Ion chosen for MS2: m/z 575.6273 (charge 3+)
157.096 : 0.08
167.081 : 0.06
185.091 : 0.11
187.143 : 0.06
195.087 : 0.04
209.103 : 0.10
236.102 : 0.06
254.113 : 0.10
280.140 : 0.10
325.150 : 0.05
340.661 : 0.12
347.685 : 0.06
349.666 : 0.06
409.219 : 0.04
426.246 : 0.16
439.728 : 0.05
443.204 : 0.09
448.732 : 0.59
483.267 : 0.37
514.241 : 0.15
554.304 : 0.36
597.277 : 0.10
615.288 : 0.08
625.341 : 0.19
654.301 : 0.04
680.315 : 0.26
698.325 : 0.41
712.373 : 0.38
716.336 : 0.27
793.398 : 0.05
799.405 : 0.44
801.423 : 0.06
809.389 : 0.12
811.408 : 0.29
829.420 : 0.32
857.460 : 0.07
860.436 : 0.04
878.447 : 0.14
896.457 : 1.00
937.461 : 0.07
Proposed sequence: AHAYATTLPSSAAGPGPR
Assignment confidence: 0.99
Molecular formula: C75H117N23O24
Calculated monoisotopic mass: 1723.8642 Da
Error: -2.4 ppm
Explained intensity: 85%
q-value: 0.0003
Peaks accounted for:
  157.10 internal-PS-CO
  167.08 internal-PS-H2O
  185.09 internal-PS
  209.10 b2
  280.14 b3
  347.69 y8-H2O++
  349.67 b7-H2O++
  409.22 y4-NH3
  426.25 y4
  439.73 y10-H2O++
  443.20 b4
  448.73 y10++
  483.27 y5
  514.24 b5
  554.30 y6
  597.28 b6-H2O
  615.29 b6
  625.34 y7
  698.33 b7-H2O
  712.37 y8
  716.34 b7
  799.41 y9
  801.42 a8
  811.41 b8-H2O
  829.42 b8
  878.45 y10-H2O
  896.46 y10

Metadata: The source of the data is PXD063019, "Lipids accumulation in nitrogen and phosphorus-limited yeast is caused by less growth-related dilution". Organisms in this study: Yarrowia lipolytica and Rhodotorula toruloides. The digesting enzyme was trypsin. Fragmentation | HCD.